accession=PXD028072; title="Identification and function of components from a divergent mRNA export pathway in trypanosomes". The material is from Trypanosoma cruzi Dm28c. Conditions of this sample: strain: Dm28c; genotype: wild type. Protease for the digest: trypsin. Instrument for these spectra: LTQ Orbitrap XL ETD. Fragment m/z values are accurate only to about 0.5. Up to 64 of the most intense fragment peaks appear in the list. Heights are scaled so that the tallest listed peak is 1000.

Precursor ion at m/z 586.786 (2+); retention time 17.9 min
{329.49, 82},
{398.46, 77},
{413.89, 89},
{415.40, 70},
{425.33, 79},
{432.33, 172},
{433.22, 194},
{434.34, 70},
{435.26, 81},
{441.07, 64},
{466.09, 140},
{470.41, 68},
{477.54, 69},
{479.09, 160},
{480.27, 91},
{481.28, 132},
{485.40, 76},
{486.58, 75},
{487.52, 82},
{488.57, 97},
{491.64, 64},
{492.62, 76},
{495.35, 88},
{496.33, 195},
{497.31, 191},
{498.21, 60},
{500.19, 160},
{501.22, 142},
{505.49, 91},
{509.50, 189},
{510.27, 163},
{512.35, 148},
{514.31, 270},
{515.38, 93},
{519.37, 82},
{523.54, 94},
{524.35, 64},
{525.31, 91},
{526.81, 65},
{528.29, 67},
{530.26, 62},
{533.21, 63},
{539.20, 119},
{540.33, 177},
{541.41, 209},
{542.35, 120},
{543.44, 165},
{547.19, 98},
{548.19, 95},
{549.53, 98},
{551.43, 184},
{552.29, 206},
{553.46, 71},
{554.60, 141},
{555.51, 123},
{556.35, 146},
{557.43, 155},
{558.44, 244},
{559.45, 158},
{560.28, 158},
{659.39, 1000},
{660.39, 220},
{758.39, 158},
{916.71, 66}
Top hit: GQASAVPQGDSR, 90%
Elemental formula: C46H77N17O19
Calculated monoisotopic mass: 1171.5582 Da
Share of listed intensity explained: 25%
Bonds covered: 3 of 11
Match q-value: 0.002
Fragment annotation: {"y6": 659.39, "y7": 758.39, "y11^2": 558.44, "b6": 514.31, "b6-H2O": 496.33, "b6 M+1": 515.38, "y6 M+1": 660.39}